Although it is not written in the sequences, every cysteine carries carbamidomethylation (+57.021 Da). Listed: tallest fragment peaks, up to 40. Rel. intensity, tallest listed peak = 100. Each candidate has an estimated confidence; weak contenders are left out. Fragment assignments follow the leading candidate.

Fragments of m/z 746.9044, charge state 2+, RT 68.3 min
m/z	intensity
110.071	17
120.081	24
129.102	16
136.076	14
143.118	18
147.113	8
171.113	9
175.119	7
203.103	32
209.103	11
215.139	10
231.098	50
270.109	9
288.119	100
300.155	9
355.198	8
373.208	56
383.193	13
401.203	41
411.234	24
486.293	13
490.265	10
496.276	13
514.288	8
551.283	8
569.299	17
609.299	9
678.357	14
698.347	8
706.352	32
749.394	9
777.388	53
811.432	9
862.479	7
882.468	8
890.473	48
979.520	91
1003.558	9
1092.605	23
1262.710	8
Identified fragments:
y4	411.234
y6 +SA	569.299
y7 +E	698.347
y8 +L	811.432
y9 +A	882.468
y10 +P	979.520
y10 2+	490.265
y11 +L	1092.605
y13 +GI	1262.710
b2 +TE	231.098
b3 +G	288.119
b4 +I	401.203
b5 +L	514.288
b3-H2O	270.109
b4-H2O	383.193
b5-H2O	496.276
a2	203.103
a4	373.208
a5	486.293
int. GI-CO	143.118
int. GI	171.113
int. AH	209.103
int. EGI	300.155
immonium H	110.071
Assignment: TEGILPALESAHALA, 0.85; alternatively TEGIIPALESAHAIA, 0.15
PTMs: none
Molecular formula: C66H109N17O22
Monoisotopic mass: 1491.7933 Da
Precursor mass error: +0.6 ppm
Matched intensity: 68%
Backbone bonds with an ion: 9 of 14

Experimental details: Proteolysis was carried out with trypsin. Mass spectrometer: Orbitrap Exploris 480. Fragmentation method: HCD.